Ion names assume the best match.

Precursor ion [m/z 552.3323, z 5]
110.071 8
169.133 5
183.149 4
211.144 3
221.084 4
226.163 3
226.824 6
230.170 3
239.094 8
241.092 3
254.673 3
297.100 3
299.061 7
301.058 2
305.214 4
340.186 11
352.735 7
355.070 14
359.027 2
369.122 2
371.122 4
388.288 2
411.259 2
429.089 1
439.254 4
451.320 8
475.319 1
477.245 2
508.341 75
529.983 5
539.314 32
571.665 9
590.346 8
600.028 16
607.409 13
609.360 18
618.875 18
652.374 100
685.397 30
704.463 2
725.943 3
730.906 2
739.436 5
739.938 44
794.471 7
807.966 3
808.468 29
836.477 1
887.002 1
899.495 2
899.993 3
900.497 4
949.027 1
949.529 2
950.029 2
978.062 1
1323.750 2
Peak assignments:
y1	451.320
y1^2+	226.163
y2	508.341
y2^2+	254.673
y3	607.409
y4	704.463
y4^2+	352.735
b2	475.319
b3	590.346
b6^2+	618.875
b8^2+	739.938
b9^2+	808.468
b9^3+	539.314
b10^3+	571.665
b11^3+	609.360
b12^2+	978.062
b12^3+	652.374
b13^3+	685.397
internal-PI-CO	183.149
internal-PI	211.144
internal-PIE	340.186
internal-PIEV	439.254
internal-LEHP	477.245
immonium H	110.071
cleaved tag	305.214
Top candidate: [TMTpro]-GLDVK[TMTpro]DLEHPIEVPVGK[TMTpro]
Reliability: near certain
Elemental formula: C107[13C]21H212N24[15N]6O35
Theoretical neutral mass: 2756.6258 Da
Bond coverage: 12 of 16
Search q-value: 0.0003
Observed mass: 2756.625 Da

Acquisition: Digested with trypsin. The data come from Orbitrap Fusion Lumos.